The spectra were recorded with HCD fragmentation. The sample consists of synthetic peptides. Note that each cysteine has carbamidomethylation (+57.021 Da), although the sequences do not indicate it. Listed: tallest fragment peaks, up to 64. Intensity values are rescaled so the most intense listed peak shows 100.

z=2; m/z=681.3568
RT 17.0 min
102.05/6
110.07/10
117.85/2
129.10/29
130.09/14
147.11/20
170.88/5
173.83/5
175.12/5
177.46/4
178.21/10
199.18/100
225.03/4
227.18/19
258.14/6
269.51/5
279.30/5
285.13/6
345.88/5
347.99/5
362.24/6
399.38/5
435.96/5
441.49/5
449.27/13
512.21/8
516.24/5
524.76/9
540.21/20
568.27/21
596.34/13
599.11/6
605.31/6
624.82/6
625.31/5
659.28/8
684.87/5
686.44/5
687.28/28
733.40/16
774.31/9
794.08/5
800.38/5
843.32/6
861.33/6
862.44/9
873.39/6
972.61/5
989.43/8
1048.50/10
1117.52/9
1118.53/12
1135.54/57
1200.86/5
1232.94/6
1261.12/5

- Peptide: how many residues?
  Length: 12 residues.

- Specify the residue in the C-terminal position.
  It is lysine (K).

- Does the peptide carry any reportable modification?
  No.

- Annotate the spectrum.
  147.11: y1 +K
362.24: y3 +SK
449.27: y4 +S
596.34: y5 +F
733.40: y6 +H
862.44: y7 +E
1048.50: y9 +GE
524.76: y9²⁺
1135.54: y10 +S
568.27: y10²⁺
624.82: y11²⁺ +I
227.18: b2 +LI
129.10: y1-H2O
130.09: y1-NH3
516.24: y9-NH3²⁺
1117.52: y10-H2O
1118.53: y10-NH3
199.18: a2
258.14: int(ISG)
285.13: int(HF)
102.05: immonium E
110.07: immonium H

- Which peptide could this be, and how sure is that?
  LISGEEHFSSKK
Posterior probability: 0.99

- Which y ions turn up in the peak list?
  y1, y3, y4, y5, y6, y7, y9, y10 and y11.

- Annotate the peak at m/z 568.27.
  For m/z 568.27, the assignment is y10²⁺: the last 10 residues (SGEEHFSSKK), charge 2+.

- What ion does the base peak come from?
  At m/z 199.18: a2, corresponding to the first 2 residues (LI), charge 1+, minus CO.

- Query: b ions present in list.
  b2.